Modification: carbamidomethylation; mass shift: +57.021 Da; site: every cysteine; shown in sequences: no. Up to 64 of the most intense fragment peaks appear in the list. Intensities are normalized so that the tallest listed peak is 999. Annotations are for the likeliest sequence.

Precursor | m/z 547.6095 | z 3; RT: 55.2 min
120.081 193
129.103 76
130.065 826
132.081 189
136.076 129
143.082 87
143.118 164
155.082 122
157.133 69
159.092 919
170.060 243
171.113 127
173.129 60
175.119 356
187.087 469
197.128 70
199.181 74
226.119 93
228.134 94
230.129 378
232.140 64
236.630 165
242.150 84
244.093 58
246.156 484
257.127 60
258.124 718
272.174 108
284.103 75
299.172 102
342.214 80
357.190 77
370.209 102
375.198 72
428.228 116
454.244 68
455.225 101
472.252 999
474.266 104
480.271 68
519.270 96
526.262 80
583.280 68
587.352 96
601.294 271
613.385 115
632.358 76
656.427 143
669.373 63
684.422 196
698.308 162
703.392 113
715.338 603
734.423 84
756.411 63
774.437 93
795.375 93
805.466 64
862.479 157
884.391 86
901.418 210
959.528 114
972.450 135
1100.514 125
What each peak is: 175.119 y_1; 246.156 y_2; 375.198 y_3; 472.252 y_4; 236.630 y_4²⁺; 601.294 y_5; 715.338 y_6; 901.418 y_7; 972.450 y_8; 1100.514 y_10; 258.124 b_2; 428.228 b_4; 669.373 b_7; 357.190 y_3-H2O; 454.244 y_4-H2O; 455.225 y_4-NH3; 583.280 y_5-H2O; 698.308 y_6-NH3; 884.391 y_7-NH3; 230.129 a_2; 143.082 internal AA; 143.118 internal LG-CO; 171.113 internal LG; 228.134 internal GIG; 242.150 internal IGA; 244.093 internal NE; 299.172 internal GIGA; 159.092 immonium W
Interpretation: AWLGIGAAWNEPEAR (prob. 99%)
PTMs: none
Elemental formula: C75H109N21O21
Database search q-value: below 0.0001
Source protein: Monooxygenase (FRAAL3435, Q0RK79)
Position in protein: 106-120
Precursor neutral mass: 1639.807 Da

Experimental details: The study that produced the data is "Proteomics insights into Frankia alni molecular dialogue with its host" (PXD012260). This one is from Frankia alni ACN14a. Experimental condition: strain: ACN14a. Digested with trypsin. The instrument in this experiment was Q Exactive.